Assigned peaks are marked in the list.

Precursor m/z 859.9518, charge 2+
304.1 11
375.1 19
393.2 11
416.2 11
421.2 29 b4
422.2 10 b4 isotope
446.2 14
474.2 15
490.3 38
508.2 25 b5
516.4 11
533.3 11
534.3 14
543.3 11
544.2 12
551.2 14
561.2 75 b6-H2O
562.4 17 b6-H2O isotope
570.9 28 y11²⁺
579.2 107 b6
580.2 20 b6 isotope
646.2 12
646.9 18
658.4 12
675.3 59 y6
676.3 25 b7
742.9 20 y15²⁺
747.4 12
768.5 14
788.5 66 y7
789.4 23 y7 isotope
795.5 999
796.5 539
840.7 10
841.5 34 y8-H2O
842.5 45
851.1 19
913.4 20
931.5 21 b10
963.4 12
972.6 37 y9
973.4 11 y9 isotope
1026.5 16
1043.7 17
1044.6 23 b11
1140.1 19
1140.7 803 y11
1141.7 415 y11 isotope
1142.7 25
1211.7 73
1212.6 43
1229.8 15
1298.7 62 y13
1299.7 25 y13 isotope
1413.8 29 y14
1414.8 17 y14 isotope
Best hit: YAADSAPALAINATIEK
Assignment confidence: near certain, 99%
Calculated mass: 1717.8887 Da; Precursor mass error: +0.2 ppm; Matched intensity: 48%; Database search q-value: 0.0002; Protein: Photosystem I reaction center subunit III (KP509_34G046500, A0A8T2QKF3); Precursor neutral mass: 1717.889 Da

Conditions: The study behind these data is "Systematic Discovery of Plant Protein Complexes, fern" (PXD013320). The sample was taken from Ceratopteris richardii. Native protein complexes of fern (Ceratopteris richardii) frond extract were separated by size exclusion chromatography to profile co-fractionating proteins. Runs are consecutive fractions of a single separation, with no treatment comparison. Recorded for this sample: run type: fraction series; material: frond extract; extract: native extract, size exclusion chromatography. The peptides come from proteins digested with trypsin. Source instrument: Orbitrap Fusion. Low-resolution MS/MS; allow 0.5 m/z on fragment masses.